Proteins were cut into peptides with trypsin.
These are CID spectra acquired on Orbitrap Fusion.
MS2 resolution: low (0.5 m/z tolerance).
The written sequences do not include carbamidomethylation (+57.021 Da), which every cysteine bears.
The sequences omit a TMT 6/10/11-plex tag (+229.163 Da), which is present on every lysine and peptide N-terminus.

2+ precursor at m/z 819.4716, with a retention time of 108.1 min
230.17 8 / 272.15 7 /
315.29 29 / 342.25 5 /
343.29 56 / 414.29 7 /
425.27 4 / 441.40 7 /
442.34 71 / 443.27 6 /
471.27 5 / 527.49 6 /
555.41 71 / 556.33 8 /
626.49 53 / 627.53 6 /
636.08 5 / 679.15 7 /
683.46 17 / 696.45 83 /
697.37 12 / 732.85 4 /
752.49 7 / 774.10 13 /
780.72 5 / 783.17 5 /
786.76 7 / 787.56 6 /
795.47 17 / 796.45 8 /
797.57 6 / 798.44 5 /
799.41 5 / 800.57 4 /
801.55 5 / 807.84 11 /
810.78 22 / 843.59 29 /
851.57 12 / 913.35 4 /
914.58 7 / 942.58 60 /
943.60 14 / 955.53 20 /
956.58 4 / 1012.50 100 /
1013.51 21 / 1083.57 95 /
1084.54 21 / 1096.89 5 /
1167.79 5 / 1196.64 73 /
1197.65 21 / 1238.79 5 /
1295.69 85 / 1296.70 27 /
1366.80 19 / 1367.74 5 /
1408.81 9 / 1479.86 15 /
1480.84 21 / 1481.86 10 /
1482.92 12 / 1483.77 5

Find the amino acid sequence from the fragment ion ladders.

The precursor is at m/z 819.4716, its charge is 2+, and its neutral mass is 1636.929 Da.

y series, reading in from the C-terminus, initial value water plus a proton (19.018):
y2 272.15: +253.13 = tentatively P + R, order unknown
y4 471.27: +199.12 = tentatively A + Q, order unknown
y6 696.45: +225.18 = tentatively P + Q, order unknown
y7 795.47: +99.02 = V
y8 955.53: +160.06 = C(+57.02)
y9 1012.50: +56.97 = G
y10 1083.57: +71.07 = A
y11 1196.64: +113.07 = L/I
y12 1295.69: +99.05 = V
Spacing between the final y ion and MH+: 342.25 = L/I with the terminal +229.16

Take a proton (1.007) as the start and read the b series from the N-terminus:
b1 343.29: +342.28 = L/I with the terminal +229.16
b2 442.34: +99.05 = V
b3 555.41: +113.07 = L/I
b4 626.49: +71.08 = A
b5 683.46: +56.97 = G
b6 843.59: +160.13 = C(+57.02)
b7 942.58: +98.99 = V
b9 1167.79: +225.21 = tentatively P + Q, order unknown
b10 1238.79: +71.00 = A
b11 1366.80: +128.01 = Q
From the final b ion to the full peptide (MH+, water subtracted): 253.13 = tentatively P + R, order unknown

What the steps support is LVLAGCV[gap 225.21]AQ[gap 253.13]; they leave the rest open. Mass does not tell L from I, so L stands for either.

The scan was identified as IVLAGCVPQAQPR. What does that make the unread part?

Gap 225.21 -> PQ (225.111)
Gap 253.13 -> PR (253.154)
Its calculated mass is 1636.929 Da, and the precursor gives 1636.929.

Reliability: 0.99
Peaks accounted for: y2+ +PR 272.15 | y4+ +AQ 471.27 | y6+ +PQ 696.45 | y7+ +V 795.47 | y8+ +C 955.53 | y9+ +G 1012.50 | y10+ +A 1083.57 | y11+ +L 1196.64 | y12+ +V 1295.69 | b1+ +I 343.29 | b2+ +V 442.34 | b3+ +L 555.41 | b4+ +A 626.49 | b5+ +G 683.46 | b6+ +C 843.59 | b7+ +V 942.58 | b9+ +PQ 1167.79 | b10+ +A 1238.79 | b11+ +Q 1366.80 | a1+ 315.29 | a2+ 414.29 | a3+ 527.49 | a7+ 914.58 | parent-H2O++ 810.78 | b2+ isotope 443.27 | b3+ isotope 556.33 | b4+ isotope 627.53 | y6+ isotope 697.37 | y7+ isotope 796.45 | b7+ isotope 943.60 | y8+ isotope 956.58 | y9+ isotope 1013.51 | y10+ isotope 1084.54 | y11+ isotope 1197.65 | y12+ isotope 1296.70 | b11+ isotope 1367.74